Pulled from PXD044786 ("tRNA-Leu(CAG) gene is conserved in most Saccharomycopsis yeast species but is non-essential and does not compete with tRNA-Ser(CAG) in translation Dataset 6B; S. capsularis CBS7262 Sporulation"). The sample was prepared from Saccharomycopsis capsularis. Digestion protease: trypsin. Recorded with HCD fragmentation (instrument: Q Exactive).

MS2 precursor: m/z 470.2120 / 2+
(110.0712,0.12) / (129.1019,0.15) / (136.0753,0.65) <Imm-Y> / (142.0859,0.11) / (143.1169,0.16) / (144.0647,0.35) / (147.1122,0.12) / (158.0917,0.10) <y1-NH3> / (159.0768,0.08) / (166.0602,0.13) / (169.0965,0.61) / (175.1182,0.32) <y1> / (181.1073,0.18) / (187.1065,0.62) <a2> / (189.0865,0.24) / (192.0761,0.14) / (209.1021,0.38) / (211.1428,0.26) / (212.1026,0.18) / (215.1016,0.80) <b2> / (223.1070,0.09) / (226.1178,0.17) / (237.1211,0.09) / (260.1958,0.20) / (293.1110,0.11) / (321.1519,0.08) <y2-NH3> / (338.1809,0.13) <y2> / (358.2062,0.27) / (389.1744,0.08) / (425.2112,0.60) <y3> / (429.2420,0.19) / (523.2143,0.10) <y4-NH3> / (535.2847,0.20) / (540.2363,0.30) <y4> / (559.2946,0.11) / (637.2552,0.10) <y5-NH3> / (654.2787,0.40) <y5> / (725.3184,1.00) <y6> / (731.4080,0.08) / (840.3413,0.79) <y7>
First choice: VDANDSYR
Probability correct: 99%
Mods: none
Chemical formula: C38H58N12O16
Calculated mass: 938.4094 Da
Mass error: +0.1 ppm
Share of listed intensity explained: 55%
Backbone bonds with an ion: 7 of 7
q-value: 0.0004
Precursor neutral mass: 938.409 Da
Order taken from the database: none